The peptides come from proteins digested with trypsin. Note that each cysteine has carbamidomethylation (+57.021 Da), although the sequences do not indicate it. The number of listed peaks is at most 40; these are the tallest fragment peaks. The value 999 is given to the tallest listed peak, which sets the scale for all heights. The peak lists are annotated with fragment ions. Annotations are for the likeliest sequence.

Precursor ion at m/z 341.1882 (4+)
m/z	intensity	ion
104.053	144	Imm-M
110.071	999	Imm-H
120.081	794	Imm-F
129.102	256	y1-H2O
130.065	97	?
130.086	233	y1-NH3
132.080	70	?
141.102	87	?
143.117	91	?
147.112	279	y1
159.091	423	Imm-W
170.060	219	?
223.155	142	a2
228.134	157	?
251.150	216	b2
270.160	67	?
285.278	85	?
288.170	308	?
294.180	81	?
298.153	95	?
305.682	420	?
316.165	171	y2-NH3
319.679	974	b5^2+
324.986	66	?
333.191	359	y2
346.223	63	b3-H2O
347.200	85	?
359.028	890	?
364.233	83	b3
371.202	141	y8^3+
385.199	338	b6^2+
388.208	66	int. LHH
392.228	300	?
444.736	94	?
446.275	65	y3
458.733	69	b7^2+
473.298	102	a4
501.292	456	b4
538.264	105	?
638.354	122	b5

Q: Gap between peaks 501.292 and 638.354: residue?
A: The spacing comes out at 137.062. That corresponds to histidine (H), residue mass 137.059.

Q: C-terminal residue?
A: Lysine [K].

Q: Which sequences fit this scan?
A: {"HILHHMFIWK": "99%"}

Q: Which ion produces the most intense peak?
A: Assignment for m/z 110.071: Imm-H, i.e. the immonium ion of histidine.

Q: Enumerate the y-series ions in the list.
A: y1, y2, y3 and y8.